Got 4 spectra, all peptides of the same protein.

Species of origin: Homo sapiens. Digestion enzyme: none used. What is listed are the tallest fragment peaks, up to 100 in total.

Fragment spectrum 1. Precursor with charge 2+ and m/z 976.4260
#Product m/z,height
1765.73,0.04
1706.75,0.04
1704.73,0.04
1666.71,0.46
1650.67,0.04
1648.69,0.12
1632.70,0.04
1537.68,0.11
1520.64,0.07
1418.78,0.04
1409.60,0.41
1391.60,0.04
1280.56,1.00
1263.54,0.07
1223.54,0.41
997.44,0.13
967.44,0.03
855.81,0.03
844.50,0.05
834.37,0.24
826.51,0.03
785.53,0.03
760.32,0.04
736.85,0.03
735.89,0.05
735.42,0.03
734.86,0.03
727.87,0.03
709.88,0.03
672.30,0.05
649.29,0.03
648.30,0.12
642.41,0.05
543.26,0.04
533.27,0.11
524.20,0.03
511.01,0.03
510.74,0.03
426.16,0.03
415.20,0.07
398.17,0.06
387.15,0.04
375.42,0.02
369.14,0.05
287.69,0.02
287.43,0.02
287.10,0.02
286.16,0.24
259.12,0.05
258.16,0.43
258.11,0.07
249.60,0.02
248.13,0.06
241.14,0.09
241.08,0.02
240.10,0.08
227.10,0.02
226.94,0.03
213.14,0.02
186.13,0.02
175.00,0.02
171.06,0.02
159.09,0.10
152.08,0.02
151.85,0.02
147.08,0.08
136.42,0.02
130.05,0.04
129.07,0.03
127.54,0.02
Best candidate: WVEQEGPEYWDRETQ
Chance of being right: 0.99
Assignments: 129.07 = y1-H2O; 130.05 = y1-NH3; 147.08 = y1; 159.09 = immonium W; 227.10 = int(PE); 240.10 = int(EQ-H2O); 248.13 = y2; 258.11 = int(EQ); 258.16 = a2; 286.16 = b2; 369.14 = int(EQE-H2O); 387.15 = int(EQE); 415.20 = b3; 533.27 = y4; 543.26 = b4; 648.30 = y5; 672.30 = b5; 760.32 = y12-H2O 2+; 834.37 = y6; 997.44 = y7; 1223.54 = y9; 1263.54 = y10-NH3; 1280.56 = y10; 1391.60 = y11-H2O; 1409.60 = y11; 1520.64 = y12-NH3; 1648.69 = y13-H2O; 1666.71 = y13; 1704.73 = b13

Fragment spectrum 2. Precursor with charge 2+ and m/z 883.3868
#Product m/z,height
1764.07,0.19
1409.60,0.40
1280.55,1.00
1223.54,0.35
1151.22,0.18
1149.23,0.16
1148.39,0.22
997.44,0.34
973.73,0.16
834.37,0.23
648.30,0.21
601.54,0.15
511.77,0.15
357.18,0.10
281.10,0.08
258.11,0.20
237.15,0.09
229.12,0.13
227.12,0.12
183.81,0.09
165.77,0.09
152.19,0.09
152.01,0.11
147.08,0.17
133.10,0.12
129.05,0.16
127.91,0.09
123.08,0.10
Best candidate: VEQEGPEYWDRETQ
Chance of being right: 0.99
Assignments: 147.08 = y1; 229.12 = b2; 258.11 = int(EQ); 357.18 = b3; 648.30 = y5; 834.37 = y6; 997.44 = y7; 1223.54 = y9; 1280.55 = y10; 1409.60 = y11

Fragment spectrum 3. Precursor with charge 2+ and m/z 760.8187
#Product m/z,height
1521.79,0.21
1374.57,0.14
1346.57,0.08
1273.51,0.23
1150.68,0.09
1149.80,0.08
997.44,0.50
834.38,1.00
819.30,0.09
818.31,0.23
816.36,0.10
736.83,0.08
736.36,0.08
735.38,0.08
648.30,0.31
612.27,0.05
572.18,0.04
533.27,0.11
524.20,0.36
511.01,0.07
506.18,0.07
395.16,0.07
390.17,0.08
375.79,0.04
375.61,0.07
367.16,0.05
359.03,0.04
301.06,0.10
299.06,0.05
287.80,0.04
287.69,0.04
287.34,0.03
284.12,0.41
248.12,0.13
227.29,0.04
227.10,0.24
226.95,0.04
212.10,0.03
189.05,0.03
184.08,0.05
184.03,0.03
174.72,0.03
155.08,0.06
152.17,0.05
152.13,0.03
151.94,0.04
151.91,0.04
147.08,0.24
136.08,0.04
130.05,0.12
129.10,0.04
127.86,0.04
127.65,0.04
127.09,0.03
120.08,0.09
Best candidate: (-17.03)-QEGPEYWDRETQ
Chance of being right: 0.99
Assignments: 127.09 = int(GP-CO); 130.05 = y1-NH3; 136.08 = immonium Y; 147.08 = y1; 155.08 = int(GP); 227.10 = int(PE); 248.12 = y2; 284.12 = int(EGP); 367.16 = a4; 390.17 = int(PEY); 395.16 = b4; 506.18 = b5-H2O; 524.20 = b5; 533.27 = y4; 612.27 = y9 2+; 648.30 = y5; 816.36 = y6-H2O; 834.38 = y6; 997.44 = y7; 1273.51 = b10; 1346.57 = a11; 1374.57 = b11

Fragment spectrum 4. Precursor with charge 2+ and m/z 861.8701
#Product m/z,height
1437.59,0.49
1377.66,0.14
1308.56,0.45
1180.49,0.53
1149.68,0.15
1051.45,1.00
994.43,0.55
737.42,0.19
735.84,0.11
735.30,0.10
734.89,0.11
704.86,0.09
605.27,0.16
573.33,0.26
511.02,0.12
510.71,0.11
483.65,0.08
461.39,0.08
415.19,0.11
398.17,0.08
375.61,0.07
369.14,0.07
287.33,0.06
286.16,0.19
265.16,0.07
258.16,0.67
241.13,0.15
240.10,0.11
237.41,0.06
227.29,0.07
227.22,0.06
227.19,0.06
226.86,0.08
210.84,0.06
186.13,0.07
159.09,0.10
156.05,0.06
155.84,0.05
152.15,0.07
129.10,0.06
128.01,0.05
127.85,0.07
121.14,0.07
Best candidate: WVEQEGPEYWDRE
Chance of being right: 0.99
Assignments: 159.09 = immonium W; 258.16 = a2; 286.16 = b2; 415.19 = b3; 605.27 = y4; 994.43 = y7; 1051.45 = y8; 1180.49 = y9; 1308.56 = y10; 1437.59 = y11

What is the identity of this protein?
HLA class I histocompatibility antigen, C alpha chain (HLA-C, P10321).

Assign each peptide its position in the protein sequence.
WVEQEGPEYWDRE (75-87), WVEQEGPEYWDRETQ (75-89), VEQEGPEYWDRETQ (76-89), QEGPEYWDRETQ (78-89).

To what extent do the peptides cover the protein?
Of 366 residues, they cover 15 (4%).